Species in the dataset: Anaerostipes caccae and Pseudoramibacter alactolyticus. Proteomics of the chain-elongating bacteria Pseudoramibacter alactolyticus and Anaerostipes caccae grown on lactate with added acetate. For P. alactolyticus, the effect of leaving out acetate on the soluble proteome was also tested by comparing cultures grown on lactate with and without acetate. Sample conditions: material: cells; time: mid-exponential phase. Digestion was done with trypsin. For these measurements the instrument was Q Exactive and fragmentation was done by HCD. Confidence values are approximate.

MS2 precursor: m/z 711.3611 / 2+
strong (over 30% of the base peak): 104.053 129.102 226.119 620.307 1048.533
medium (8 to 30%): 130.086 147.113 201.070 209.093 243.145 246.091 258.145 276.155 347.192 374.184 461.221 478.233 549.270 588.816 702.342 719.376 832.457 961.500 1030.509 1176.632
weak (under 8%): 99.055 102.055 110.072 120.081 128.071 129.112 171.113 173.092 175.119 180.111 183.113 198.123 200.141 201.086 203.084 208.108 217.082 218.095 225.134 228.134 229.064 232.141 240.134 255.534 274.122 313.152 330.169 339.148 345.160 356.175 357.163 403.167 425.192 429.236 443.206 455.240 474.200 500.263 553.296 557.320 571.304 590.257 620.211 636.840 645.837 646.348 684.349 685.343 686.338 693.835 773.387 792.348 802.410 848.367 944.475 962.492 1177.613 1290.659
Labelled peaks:
- y1 +K, 147.113
- y2 +E, 276.155
- y3 +A, 347.192
- y4 +M, 478.233
- y5 +A, 549.270
- y6 +A, 620.307
- y7 +V, 719.376
- y8 +L, 832.457
- y9 +E, 961.500
- y10 +S, 1048.533
- y11 +K, 1176.632
- y11(2+), 588.816
- y12 +N, 1290.659
- y12(2+), 645.837
- b2 +MN, 246.091
- b3 +K, 374.184
- b4 +S, 461.221
- b5 +E, 590.257
- b7 +LV, 802.410
- b9 +AA, 944.475
- y1-18, 129.102
- y1-17, 130.086
- y2-18, 258.145
- y3-17, 330.169
- y12-18(2+), 636.840
- b2-17, 229.064
- b3-18, 356.175
- b4-18, 443.206
- a2, 218.095
- VA internal, 171.113
- AE-28 internal, 173.092
- AE internal, 201.086
- AM internal, 203.084
- SE internal, 217.082
- NK internal, 243.145
- AAM internal, 274.122
- AAMA internal, 345.160
- AMAE internal, 403.167
- SELV internal, 429.236
- imm(E), 102.055
- imm(M), 104.053
Candidate: MNKSELVAAMAEK
Conf.: 99%
Modified residues: none | Explained intensity: 74% | Backbone bonds with an ion: 12 of 12 | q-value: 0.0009 | Precursor neutral mass: 1420.708 Da | Order not fixed by the main ion series: none